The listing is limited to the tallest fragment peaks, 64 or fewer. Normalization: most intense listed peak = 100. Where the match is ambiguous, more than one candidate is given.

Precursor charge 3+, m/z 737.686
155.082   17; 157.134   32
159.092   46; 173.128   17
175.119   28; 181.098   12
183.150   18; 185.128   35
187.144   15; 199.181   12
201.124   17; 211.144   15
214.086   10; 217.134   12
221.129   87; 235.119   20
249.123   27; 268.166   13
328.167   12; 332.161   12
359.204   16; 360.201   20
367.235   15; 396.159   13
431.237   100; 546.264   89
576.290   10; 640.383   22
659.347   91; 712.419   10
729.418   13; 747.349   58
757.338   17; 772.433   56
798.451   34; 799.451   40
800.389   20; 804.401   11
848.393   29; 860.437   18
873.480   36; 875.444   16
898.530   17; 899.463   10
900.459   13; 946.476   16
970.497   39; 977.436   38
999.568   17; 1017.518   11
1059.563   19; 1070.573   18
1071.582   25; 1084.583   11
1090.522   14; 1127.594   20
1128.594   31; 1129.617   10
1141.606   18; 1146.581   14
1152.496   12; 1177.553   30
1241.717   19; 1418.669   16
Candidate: TFM[Oxidation]PTAKDEDWTLIDAGQR
Confidence: near certain, 99%
Other possibilities: none close
Mods: oxidation on M3
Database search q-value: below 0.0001
Observed mass: 2210.036 Da
Residues the ladder does not order: T1-F2, P4-K7, D8-D10, G17-Q18
Explained peaks:
175.119	y1 +R
360.201	y3 +GQ
431.237	y4 +A
546.264	y5 +D
659.347	y6 +I
772.433	y7 +L
873.480	y8 +T
1059.563	y9 +W
1418.669	y12 +DED
249.123	b2 +TF
396.159	b3 +M[Oxidation]
1152.496	b10
800.389	y14-H2O 2+
332.161	b3-CH4SO
221.129	a2
159.092	imm W
Probably mixed in: IGRGTEEGVAIGPLIDEDAVAK (3+, m/z 737.39): y7 747.349, y8 860.437, b9 899.463, b10 970.497, y10 1070.573, y11 1127.594

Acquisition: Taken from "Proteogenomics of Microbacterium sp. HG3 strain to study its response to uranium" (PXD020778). This one is from Microbacterium sp. Sample details: strain: HG3. Proteins were proteolysed with trypsin. Instrument for these spectra: Q Exactive HF.